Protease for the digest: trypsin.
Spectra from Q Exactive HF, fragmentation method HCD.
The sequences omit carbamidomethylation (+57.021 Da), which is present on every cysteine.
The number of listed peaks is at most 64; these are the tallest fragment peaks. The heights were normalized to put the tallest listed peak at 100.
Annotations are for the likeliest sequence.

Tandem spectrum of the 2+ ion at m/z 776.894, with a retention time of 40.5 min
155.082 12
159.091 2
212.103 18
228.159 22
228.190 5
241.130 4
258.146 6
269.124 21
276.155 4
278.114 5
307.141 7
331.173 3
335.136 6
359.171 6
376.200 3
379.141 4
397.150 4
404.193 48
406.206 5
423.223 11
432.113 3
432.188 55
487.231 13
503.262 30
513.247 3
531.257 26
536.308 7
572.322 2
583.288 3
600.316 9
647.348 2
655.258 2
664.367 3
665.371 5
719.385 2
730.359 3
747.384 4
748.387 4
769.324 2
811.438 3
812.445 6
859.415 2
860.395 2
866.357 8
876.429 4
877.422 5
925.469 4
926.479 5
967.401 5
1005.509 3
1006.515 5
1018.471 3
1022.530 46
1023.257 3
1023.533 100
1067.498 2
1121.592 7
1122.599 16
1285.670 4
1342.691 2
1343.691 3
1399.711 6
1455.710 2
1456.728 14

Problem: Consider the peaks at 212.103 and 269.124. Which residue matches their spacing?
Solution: Subtraction gives 57.021, which matches the residue mass of glycine (G) (57.021).

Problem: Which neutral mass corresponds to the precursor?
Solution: The m/z less the proton mass (1.00728), all multiplied by 2, is 1551.773 Da.

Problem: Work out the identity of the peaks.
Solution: y2 = 276.16 | y3 = 423.22 | y4 = 536.31 | y5 = 664.37 | y6 = 811.44 | y8 = 1022.53 | y9 = 1121.59 | b2 = 155.08 | b3 = 212.10 | b4 = 269.12 | b5 = 432.19 | b6 = 531.26 | y2-H2O = 258.15 | y8-NH3 = 1005.51 | b6-H2O = 513.25 | a4 = 241.13 | a5 = 404.19 | a6 = 503.26 | internal GGY = 278.11 | internal GGGY = 335.14 | internal PNF = 359.17 | internal PNFQ = 487.23 | internal PNFQL = 600.32 | internal PNFQLF = 747.38

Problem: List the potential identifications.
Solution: PGGGYVPNFQLFEK
Match confidence: 99%
Alternatives: n/a

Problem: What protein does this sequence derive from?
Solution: Glutathione peroxidase (A0A3Q2KSE6), residues 140 to 153 (shared; other genes: 2).

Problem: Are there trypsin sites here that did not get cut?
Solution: Zero.